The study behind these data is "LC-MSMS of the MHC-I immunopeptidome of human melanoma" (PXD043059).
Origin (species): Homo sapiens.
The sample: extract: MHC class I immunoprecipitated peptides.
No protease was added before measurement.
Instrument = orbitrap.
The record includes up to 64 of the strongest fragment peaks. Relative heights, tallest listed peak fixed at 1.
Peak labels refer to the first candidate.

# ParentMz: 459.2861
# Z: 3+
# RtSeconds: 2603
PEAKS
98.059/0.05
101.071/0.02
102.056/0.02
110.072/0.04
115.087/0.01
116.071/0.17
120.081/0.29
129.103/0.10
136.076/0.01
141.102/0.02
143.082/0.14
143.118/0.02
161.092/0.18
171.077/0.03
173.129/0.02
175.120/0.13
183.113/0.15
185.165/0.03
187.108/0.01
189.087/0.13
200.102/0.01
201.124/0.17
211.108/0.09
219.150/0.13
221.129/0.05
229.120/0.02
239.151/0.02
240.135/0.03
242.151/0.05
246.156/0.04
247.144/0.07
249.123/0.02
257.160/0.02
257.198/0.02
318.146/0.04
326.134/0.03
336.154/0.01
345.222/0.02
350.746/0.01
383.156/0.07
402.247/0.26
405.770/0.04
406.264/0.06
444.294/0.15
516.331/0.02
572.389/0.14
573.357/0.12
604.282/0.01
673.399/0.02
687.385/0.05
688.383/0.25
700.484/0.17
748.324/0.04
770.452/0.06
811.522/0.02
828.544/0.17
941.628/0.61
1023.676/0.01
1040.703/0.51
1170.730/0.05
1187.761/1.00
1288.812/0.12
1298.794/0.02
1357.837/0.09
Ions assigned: 175.120 -> y1 +R | 444.294 -> y4 +GIV | 572.389 -> y5 +K | 700.484 -> y6 +K | 350.746 -> y6²⁺ | 828.544 -> y7 +Q | 941.628 -> y8 +L | 1040.703 -> y9 +V | 1187.761 -> y10 +F | 1288.812 -> y11 +T | 189.087 -> b2 +ST | 336.154 -> b3 +F | 257.160 -> y2-NH3 | 811.522 -> y7-NH3 | 406.264 -> y7-NH3²⁺ | 1023.676 -> y9-NH3 | 1170.730 -> y10-NH3 | 171.077 -> b2-H2O | 318.146 -> b3-H2O | 161.092 -> a2 | 219.150 -> internal FV-CO | 221.129 -> internal TF-CO | 242.151 -> internal LQ | 247.144 -> internal FV | 249.123 -> internal TF | 257.198 -> internal KK | 101.071 -> imm(Q) | 120.081 -> imm(F)
Possible sequences:
  STFVLQKKGIVR	99%
Mods: none
Intensity explained: 65%
Backbone bonds with an ion: 9 of 11
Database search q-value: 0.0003
Protein match: Magnesium transporter NIPA1 (NIPA1, Q7RTP0)
Residues: 44-55
Protein's organism: Homo sapiens
Residues the ladder does not order: G9-V11